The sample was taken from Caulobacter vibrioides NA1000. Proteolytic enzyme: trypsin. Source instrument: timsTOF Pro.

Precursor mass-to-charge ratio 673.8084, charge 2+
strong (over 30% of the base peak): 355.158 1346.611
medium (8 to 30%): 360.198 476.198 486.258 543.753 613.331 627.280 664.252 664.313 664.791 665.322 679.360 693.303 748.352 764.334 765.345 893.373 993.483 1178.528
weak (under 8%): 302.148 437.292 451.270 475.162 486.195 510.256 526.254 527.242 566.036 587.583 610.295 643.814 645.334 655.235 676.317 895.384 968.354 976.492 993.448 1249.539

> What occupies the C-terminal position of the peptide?
Lysine, K.

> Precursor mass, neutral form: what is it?
It comes to 1345.602 Da, via (m/z − 1.00728) × 2.

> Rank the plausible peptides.
PADAVEAAEC[Carbamidomethyl]WK
Est. probability: 99%
Also possible: none in contention

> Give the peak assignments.
b(4)	355.158
y(7)	893.373
y(5)	693.303
precursor-H2O++	664.791
y(6)	764.334
y(3)-NH3	476.198
y(11)	1249.539

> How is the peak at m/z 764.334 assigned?
At m/z 764.334: y(6), corresponding to the last 6 residues (AAECWK), charge 1+.

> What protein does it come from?
Transketolase (CCNA_03735, A0A0H3CFS6), residues 487 to 498.

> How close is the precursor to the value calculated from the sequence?
Computed m/z 673.8059, giving +3.7 ppm error.

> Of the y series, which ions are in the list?
y5, y6, y7 and y11.